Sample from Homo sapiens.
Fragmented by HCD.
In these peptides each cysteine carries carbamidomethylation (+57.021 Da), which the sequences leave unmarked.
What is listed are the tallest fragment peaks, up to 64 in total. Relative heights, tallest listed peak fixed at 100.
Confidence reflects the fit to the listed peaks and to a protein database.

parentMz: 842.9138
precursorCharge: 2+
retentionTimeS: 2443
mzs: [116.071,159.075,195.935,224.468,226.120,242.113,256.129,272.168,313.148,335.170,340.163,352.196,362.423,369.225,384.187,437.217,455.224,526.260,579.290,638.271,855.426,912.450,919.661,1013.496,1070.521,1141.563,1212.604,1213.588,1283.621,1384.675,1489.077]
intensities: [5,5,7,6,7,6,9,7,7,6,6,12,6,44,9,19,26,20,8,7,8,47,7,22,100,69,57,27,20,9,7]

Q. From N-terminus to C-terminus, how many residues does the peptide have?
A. Its length is 19 residues.

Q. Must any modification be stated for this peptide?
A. Modifications to report: none.

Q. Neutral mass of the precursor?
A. It is 1683.813 Da, since (m/z − 1.00728) × 2 gives that value.

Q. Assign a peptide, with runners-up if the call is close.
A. AAGTTAAAGTGGATEQPPR
Confidence in the match: high
Other contenders: n/a

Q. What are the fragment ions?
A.
internal GT	159.075
internal QP	226.120
y2	272.168
y3-NH3	352.196
y3	369.225
b5-H2O	384.187
b6-H2O	455.224
b7-H2O	526.260
y8	855.426
y9	912.450
y10	1013.496
y11	1070.521
y12	1141.563
y13	1212.604
y14	1283.621
y15	1384.675

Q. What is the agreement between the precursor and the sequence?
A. The deviation from the calculated m/z of 842.9161 is -2.7 ppm.

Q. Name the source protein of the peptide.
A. U4/U6.U5 tri-snRNP-associated protein 1 (SART1, O43290), residues 13 to 31.

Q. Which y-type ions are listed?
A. y2, y3, y8, y9, y10, y11, y12, y13, y14 and y15.

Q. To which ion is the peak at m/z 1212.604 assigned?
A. Identity of m/z 1212.604: y13 - the last 13 residues (AAGTGGATEQPPR), charge 1+.